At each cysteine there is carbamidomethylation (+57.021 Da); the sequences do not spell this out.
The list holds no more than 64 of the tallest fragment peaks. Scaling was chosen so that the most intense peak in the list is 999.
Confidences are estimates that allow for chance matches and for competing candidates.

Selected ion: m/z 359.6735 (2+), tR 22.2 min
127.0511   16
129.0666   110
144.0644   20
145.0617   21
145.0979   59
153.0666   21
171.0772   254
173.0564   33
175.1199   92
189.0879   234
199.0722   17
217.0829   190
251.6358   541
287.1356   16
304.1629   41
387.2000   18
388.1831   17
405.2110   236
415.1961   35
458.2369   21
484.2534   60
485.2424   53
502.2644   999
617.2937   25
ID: TDPTER
How sure: secure, 99%
Competing matches: none
Modified residues: none
Molecular formula: C28H47N9O13
Calculated monoisotopic mass: 717.3293 Da
Precursor error: +4.3 ppm
Protein's organism: Homo sapiens
Precursor neutral mass: 717.332 Da
Stretches of unproven order: none
Marked peaks: y1 = 175.1199, a2 = 189.0879, b2-H2O = 199.0722, b2 = 217.0829, y4 2+ = 251.6358, y2-NH3 = 287.1356, y2 = 304.1629, y3-H2O = 387.2000, y3-NH3 = 388.1831, y3 = 405.2110, y4-H2O = 484.2534, y4-NH3 = 485.2424, y4 = 502.2644, y5 = 617.2937

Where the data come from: In terms of species, the sample is from Homo sapiens. Proteins were digested with trypsin. Fragmented using HCD.